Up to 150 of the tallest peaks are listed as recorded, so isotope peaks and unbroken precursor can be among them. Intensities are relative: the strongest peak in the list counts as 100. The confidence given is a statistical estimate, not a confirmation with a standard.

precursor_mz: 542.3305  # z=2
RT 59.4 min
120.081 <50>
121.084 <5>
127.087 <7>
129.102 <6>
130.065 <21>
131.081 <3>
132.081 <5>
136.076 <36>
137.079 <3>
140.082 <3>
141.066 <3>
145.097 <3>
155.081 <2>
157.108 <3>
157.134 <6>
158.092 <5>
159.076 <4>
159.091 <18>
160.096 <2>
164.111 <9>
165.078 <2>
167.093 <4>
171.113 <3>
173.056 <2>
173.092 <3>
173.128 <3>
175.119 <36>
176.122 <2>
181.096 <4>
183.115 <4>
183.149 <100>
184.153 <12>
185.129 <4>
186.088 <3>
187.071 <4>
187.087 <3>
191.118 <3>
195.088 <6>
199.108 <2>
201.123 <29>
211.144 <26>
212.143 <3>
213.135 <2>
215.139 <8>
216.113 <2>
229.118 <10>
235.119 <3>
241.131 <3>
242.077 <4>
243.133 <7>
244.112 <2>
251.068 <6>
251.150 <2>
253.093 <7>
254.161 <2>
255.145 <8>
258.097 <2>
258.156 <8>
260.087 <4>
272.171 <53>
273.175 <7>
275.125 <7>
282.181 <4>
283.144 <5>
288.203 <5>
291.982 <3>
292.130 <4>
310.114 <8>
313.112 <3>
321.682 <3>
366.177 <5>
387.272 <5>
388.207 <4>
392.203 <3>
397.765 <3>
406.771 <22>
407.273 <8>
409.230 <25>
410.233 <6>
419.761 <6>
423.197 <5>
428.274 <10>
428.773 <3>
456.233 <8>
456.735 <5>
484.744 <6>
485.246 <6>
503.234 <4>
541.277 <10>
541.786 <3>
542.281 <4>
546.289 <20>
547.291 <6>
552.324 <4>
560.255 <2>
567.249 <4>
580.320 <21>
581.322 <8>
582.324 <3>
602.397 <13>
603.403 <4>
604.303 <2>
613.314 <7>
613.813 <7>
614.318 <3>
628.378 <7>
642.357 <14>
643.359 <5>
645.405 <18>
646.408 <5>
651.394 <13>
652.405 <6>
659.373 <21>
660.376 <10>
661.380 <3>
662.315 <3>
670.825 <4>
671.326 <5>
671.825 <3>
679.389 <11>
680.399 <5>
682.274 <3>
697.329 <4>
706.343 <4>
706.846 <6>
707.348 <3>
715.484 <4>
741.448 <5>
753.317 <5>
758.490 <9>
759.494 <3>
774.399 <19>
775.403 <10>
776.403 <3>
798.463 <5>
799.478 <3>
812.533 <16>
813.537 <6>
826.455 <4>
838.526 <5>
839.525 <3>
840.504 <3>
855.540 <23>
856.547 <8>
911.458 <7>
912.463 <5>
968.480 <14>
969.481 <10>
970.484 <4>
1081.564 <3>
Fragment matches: 157.108 [y1-18], 158.092 [y1-17], 175.119 [y1], 176.122 [y1 isotope], 201.123 [a2], 229.118 [b2], 288.203 [y2], 387.272 [y3], 419.761 [y7-17(2+)], 428.274 [y7(2+)], 428.773 [y7(2+) isotope], 628.378 [y5-17], 645.405 [y5], 646.408 [y5 isotope], 758.490 [y6], 759.494 [y6 isotope], 855.540 [y7], 856.547 [y7 isotope]
ID: VEPLSK[Carbamyl]VLR (good, 90%)
Chemical formula: C48H86N14O14
Error: +1.5 ppm
Bond coverage: 6 of 8
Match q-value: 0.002
Measured neutral mass: 1082.646 Da
Residues whose order the peaks leave open: V1-E2, S5-K6

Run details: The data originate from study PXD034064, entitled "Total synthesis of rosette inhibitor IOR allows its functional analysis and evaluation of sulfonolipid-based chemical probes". Photoaffinity probe (7.5 µM) labelling with UV crosslinking, then click chemistry to biotin-TAMRA. Streptavidin enrichment with on-bead trypsin/Lys-C digestion, or in-gel digestion. Nano-LC on a 50 cm C18 column, DDA on Q Exactive Plus/HF. The enzyme used for digestion was trypsin.